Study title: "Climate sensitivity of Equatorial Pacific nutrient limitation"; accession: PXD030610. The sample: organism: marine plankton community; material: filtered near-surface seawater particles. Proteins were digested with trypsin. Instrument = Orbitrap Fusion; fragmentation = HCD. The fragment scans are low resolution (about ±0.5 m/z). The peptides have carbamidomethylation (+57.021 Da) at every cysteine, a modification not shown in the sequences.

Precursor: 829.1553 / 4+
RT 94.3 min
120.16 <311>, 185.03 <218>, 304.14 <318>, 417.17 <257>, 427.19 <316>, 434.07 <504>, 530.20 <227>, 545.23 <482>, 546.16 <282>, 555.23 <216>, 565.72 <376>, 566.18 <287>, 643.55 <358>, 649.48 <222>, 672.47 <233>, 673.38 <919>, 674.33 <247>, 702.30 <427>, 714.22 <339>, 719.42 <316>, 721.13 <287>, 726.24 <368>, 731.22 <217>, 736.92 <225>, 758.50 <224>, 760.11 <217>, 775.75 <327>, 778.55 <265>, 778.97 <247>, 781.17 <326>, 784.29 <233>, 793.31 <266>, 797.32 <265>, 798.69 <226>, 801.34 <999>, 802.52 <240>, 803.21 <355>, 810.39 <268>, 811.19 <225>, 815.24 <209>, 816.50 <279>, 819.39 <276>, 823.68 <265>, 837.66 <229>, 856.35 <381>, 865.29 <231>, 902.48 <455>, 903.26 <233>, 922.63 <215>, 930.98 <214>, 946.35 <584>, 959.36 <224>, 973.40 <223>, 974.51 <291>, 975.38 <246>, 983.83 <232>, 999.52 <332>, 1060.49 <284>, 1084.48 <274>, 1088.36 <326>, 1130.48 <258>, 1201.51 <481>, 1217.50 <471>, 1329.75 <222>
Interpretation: LELAQFDELAAFSQFASDLDEATQQQLER
Estimated probability: 0.99
Formula: C145H221N37O52
Precursor error: +4.1 ppm
Ions assigned: y_2+ at 304.14, y_3+ at 417.17, y_4+ at 545.23, y_5+ at 673.38, y_6+ at 801.34, y_7+ at 902.48, y_8+ at 973.40, y_10+ at 1217.50, b_4+ at 427.19, b_5+ at 555.23, b_6+ at 702.30, b_8+ at 946.35, b_9++ at 530.20, b_10+ at 1130.48, b_11+ at 1201.51, b_15++ at 856.35, y_6-NH3+ at 784.29, y_9-H2O+ at 1084.48, y_14-H2O++ at 793.31, y_16-H2O++ at 930.98, y_17-H2O++ at 974.51, imm. F at 120.16